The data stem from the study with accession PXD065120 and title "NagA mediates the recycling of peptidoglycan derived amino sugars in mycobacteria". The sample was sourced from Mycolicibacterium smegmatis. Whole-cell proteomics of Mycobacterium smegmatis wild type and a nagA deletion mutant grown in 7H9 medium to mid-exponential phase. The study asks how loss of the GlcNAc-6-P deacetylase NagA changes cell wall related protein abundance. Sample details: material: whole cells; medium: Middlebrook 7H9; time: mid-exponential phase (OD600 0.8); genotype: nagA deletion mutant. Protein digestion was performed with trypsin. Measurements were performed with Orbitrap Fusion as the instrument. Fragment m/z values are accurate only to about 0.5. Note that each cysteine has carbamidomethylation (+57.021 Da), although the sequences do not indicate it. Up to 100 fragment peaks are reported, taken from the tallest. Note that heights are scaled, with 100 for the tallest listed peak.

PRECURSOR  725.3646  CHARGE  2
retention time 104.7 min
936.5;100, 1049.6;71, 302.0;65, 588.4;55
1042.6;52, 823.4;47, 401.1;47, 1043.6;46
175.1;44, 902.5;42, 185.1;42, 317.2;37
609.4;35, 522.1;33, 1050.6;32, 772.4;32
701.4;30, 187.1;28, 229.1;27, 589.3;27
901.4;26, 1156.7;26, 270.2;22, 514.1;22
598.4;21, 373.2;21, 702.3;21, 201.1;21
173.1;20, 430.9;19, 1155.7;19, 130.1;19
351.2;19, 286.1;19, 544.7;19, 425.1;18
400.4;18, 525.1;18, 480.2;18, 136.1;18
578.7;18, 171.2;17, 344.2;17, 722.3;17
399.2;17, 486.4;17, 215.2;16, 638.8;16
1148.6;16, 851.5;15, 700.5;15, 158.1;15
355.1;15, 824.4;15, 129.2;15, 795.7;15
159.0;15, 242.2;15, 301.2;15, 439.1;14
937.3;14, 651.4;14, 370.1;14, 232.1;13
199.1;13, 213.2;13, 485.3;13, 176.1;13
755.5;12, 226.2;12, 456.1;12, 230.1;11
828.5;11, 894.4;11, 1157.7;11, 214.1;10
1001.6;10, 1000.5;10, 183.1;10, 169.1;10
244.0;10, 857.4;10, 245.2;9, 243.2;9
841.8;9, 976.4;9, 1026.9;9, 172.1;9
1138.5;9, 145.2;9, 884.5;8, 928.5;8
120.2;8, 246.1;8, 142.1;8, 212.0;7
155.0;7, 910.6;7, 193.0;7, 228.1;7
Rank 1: N[Deamidated]GEVLIVDEFTGR
Chance of being right: 98%
Modifications: deamidation on N1
Error: -0.1 ppm
Share of listed intensity explained: 28%
Bonds covered: 9 of 12
Neutral mass: 1448.715 Da
Peak assignments:
ion	m/z
imm(F)	120.2
b_2-H2O	155.0
b_2	173.1
y_1	175.1
y_2	232.1
b_3	302.0
a_4	373.2
b_4	401.1
y_4	480.2
y_5	609.4
y_7	823.4
y_8	936.5
y_8 isotope	937.3
y_9	1049.6
y_9 isotope	1050.6
y_10	1148.6